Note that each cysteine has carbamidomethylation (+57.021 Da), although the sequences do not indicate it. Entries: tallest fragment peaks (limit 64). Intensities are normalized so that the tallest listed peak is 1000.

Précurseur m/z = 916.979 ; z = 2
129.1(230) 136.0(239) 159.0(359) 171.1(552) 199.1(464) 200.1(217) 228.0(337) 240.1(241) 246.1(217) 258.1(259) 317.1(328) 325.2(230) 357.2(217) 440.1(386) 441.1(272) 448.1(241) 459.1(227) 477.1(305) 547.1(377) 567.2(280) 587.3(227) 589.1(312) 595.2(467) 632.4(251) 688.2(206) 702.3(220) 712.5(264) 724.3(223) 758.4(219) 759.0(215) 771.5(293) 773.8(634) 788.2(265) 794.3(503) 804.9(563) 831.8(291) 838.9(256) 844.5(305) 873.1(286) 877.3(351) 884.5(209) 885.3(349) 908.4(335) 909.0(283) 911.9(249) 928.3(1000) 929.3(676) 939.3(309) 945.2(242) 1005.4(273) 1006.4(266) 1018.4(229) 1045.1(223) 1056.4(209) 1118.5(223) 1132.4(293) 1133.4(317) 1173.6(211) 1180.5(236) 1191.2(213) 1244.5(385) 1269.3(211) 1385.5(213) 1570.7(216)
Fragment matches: 129.1 y1-H2O; 228.0 y2-H2O; 240.1 b2-H2O; 246.1 y2; 258.1 b2; 317.1 a3; 440.1 b4-H2O; 448.1 y4; 547.1 y5; 567.2 y10^2+; 587.3 b10^2+; 688.2 y12^2+; 794.3 b14^2+; 908.4 precursor-H2O^2+; 1005.4 y9; 1133.4 y10; 1173.6 b10; 1385.5 b12; 1570.7 b14-NH3
Best match: QESLIEKEESIVSDVK, near certain, 99%
Modifications: none | Bond coverage: 8 of 15 | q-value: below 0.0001 | From protein: Ycf66-like protein (Tery_3901, Q10XT8) | Observed mass: 1831.943 Da

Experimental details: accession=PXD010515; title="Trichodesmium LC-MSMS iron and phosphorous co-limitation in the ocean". This sample is of Trichodesmium erythraeum IMS101 origin. Conditions of this sample: strain: IMS101. Digestion was done with trypsin. Recorded on Orbitrap Fusion. Expect fragment mass errors of up to 0.5 m/z.